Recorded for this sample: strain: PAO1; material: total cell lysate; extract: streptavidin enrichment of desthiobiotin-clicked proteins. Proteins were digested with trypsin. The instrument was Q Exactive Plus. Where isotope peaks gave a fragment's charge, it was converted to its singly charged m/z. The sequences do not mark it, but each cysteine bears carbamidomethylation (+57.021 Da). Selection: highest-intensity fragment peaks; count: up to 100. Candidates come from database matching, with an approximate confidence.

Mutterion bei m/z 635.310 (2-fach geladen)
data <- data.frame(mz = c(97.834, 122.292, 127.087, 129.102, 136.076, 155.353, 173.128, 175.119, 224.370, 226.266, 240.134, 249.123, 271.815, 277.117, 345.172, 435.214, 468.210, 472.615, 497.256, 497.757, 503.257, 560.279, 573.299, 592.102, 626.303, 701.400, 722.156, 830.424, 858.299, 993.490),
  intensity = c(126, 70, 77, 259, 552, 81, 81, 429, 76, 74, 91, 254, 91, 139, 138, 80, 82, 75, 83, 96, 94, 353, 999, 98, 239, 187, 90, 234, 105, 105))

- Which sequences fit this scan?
  - EFYEKPTAER	99%

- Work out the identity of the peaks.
  175.119 y1
573.299 y5
701.400 y6
830.424 y7
993.490 y8
497.256 y8^2
277.117 b2
249.123 a2
626.303 precursor-H2O^2
136.076 imm(Y)
497.757 y8^2 M+1

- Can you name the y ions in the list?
  y1, y5, y6, y7 and y8.

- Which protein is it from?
  Small ribosomal subunit protein bS21 (rpsU, Q9I5V8), residues 36 to 45.

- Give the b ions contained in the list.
  b2.

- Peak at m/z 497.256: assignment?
  m/z 497.256 is assigned as y8^2, that is, the last 8 residues (YEKPTAER), charge 2+.